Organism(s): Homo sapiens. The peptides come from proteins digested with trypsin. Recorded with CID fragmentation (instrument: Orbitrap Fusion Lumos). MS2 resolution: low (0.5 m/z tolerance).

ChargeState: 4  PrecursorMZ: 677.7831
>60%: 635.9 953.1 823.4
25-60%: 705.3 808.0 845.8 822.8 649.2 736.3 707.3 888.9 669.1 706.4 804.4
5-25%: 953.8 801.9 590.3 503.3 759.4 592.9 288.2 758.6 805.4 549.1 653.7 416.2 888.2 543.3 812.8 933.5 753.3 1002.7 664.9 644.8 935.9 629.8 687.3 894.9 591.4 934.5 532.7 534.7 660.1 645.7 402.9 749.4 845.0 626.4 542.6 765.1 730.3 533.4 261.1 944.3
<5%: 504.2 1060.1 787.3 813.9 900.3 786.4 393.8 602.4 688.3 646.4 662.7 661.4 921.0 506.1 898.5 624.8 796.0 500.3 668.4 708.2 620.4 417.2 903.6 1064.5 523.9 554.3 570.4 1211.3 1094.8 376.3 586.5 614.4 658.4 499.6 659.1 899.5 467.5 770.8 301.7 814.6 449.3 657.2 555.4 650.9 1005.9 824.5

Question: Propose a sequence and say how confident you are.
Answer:
1) [+229.1629]-HDHEM[+15.9949]EDC[+57.0215]DTEMEVDSSQLR 99%

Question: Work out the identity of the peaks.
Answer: y2 at 288.2, y3 at 416.2, y4 at 503.3, y5 at 590.3, y6 at 705.3, y7 at 804.4, y8 at 933.5, y9 at 1064.5, b10++ at 758.6, b11++ at 822.8, b11+++ at 549.1, b12++ at 888.2, b12+++ at 592.9, b13++ at 953.1, b13+++ at 635.9, b14++ at 1002.7, b16+++ at 736.3, b18+++ at 808.0, b19+++ at 845.8, y6-H2O at 687.3, y7-H2O at 786.4, b4-H2O at 730.3, y3 isotope at 417.2, y4 isotope at 504.2, y6 isotope at 706.4, y7 isotope at 805.4, y8 isotope at 934.5

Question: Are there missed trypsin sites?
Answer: None.

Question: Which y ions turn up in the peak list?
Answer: y2, y3, y4, y5, y6, y7, y8 and y9.

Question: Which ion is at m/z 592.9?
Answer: The m/z 592.9 peak is b12+++, meaning the first 12 residues (HDHEMEDCDTEM), charge 3+.